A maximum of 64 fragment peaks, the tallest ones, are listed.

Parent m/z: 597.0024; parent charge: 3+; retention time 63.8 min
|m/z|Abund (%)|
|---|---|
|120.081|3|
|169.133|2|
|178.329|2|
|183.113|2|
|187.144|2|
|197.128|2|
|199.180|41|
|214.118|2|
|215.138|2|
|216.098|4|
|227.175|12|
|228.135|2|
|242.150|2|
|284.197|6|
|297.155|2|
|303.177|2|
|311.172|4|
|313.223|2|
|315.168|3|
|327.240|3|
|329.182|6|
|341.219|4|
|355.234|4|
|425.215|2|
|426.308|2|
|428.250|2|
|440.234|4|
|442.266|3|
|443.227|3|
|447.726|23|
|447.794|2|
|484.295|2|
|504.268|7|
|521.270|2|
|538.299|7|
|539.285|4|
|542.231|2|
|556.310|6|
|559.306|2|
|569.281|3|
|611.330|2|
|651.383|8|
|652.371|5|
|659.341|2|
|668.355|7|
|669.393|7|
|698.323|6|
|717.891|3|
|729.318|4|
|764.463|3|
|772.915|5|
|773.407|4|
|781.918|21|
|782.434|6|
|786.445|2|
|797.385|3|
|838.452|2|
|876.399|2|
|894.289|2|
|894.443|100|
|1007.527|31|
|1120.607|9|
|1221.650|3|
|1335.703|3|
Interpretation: LIGAVNTIIPVEEHGAR [99%]
Chemical formula: C79H133N23O24
Calculated mass: 1787.9894 Da
Share of listed intensity explained: 87%
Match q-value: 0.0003
Order not fixed by the main ion series: G15-R17
Fragment ions: y8 894.44, a2 199.18, y9 1007.53, y8(2+) 447.73, y15(2+) 781.92, b2 227.18, y10 1120.61, b7-H2O 651.38, y9(2+) 504.27, y12(2+) 668.36, b7 669.39, internal NTI 329.18, y6 698.32, b3 284.20, b7-NH3 652.37, y15-H2O(2+) 772.92, b4 355.23, internal IGAV 341.22, internal NT 216.10, y15-NH3(2+) 773.41, internal NTI-H2O 311.17, y4 440.23, y13(2+) 717.89, y7 797.39, y11 1221.65, y5 569.28, internal NTII 442.27, a4 327.24, y12 1335.70, b8-H2O 764.46, internal VNT 315.17, internal GAV 228.14, y3 303.18, y16(2+) 838.45, internal VNTI 428.25, internal IGA 242.15, internal PV 197.13, internal PV-CO 169.13, y11(2+) 611.33, internal TI 215.14, internal TI-CO 187.14, y16(3+) 559.31, internal VNT-H2O 297.16, internal VN 214.12

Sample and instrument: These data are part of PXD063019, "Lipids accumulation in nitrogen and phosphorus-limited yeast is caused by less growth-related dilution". The study's record names Yarrowia lipolytica and Rhodotorula toruloides. Conditions of this sample: strain: IFO0880; material: cells; method: label-free data-dependent acquisition, Orbitrap Fusion Lumos. Digestion enzyme: trypsin. Fragmented by HCD.